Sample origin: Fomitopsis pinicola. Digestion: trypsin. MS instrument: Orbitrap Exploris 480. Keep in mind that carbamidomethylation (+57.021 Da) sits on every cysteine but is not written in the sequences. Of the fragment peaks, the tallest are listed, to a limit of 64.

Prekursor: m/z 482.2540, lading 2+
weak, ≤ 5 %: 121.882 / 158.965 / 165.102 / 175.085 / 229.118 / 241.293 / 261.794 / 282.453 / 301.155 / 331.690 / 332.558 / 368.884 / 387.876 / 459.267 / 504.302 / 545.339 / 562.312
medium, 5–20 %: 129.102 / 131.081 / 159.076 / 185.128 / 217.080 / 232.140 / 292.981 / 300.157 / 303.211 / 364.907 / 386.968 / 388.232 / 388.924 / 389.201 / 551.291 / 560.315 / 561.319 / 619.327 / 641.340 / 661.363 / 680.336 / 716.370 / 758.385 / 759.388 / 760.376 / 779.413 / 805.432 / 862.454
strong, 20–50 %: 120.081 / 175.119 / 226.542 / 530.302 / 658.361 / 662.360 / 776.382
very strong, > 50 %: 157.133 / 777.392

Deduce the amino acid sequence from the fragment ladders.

A precursor at m/z 482.2540 with charge 2+ means a neutral mass of 962.493 Da.

y ladder as read from the C-terminus, with water plus a proton (19.018) as the base:
y1 175.119: +156.101 = R
y2 232.140: +57.021 = G
y4 459.267: +227.127 = a gap consistent with A + R, or L/I + N, or Q + V
y5 530.302: +71.035 = A
y6 658.361: +128.059 = Q
y7 805.432: +147.071 = F
y8 862.454: +57.022 = G
Delta mass, final y ion to intact peptide (MH+): 101.05 = T

From these steps alone: TGFQA[gap 227.127]GR.

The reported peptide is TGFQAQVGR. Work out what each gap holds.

QV weighs 227.127, for the gap of 227.127.
The peptide's calculated mass is 962.493 Da.

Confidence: confident, 99%
Interpreted peaks:
* 120.081 = immonium F
* 131.081 = a2
* 159.076 = b2
* 175.119 = y1
* 232.140 = y2
* 459.267 = y4
* 530.302 = y5
* 641.340 = y6-NH3
* 658.361 = y6
* 805.432 = y7
* 862.454 = y8